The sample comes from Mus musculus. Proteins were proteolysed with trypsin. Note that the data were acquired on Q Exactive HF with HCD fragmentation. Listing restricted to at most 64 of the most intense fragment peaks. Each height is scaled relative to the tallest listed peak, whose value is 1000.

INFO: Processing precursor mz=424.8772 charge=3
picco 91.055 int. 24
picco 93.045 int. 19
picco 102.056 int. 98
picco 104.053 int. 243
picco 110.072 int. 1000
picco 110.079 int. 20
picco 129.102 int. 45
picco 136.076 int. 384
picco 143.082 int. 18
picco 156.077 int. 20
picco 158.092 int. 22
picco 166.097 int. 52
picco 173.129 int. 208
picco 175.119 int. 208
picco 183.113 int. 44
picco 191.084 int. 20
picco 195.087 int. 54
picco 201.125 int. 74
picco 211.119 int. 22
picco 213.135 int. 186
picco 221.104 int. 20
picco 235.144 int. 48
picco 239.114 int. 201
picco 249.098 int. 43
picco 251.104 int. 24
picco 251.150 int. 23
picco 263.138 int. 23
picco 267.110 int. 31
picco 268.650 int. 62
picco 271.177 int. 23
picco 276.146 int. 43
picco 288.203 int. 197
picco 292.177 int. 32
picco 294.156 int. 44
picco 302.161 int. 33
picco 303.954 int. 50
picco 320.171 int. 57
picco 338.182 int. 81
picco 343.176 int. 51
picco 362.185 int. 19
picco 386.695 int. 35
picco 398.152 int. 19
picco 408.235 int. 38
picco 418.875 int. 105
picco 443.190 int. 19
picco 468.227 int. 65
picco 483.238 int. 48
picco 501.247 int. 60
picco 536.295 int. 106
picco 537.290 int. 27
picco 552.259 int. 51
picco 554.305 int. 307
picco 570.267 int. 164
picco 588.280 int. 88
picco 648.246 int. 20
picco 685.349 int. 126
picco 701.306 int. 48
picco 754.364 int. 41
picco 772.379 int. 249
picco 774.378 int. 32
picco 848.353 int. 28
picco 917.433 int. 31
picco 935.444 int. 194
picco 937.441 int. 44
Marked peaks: 175.12 y1 +R | 288.20 y2 +I | 213.14 y3 2+ +H | 554.31 y4 +E | 685.35 y5 +M | 343.18 y5 2+ | 772.38 y6 +S | 386.70 y6 2+ | 935.44 y7 +Y | 468.23 y7 2+ | 239.11 b2 +HT | 338.18 b3 +V | 501.25 b4 +Y | 588.28 b5 +S | 848.35 b7 +ME | 158.09 y1-NH3 | 271.18 y2-NH3 | 408.24 y3-NH3 | 536.30 y4-H2O | 268.65 y4-H2O 2+ | 754.36 y6-H2O | 917.43 y7-H2O | 221.10 b2-H2O | 320.17 b3-H2O | 483.24 b4-H2O | 570.27 b5-H2O | 701.31 b6-H2O | 211.12 a2 | 418.88 precursor-H2O 3+ | 173.13 int(TV-CO) | 183.11 int(TV-H2O) | 201.13 int(TV) | 235.14 int(VY-CO) | 249.10 int(EH-H2O) | 251.10 int(YS) | 251.15 int(HI) | 263.14 int(VY) | 267.11 int(EH) | 398.15 int(MEH) | 102.06 imm. E | 104.05 imm. M | 110.07 imm. H | 136.08 imm. Y
First choice: HTVYSMEHIR
Chance of being right: 99%
Modifications: none
Molecular formula: C55H85N17O16S
Error: +1.3 ppm
Bonds covered: 8 of 9
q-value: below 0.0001
Protein match: Alpha-actinin-3 (Actn3, O88990)
Order taken from the database: H1-T2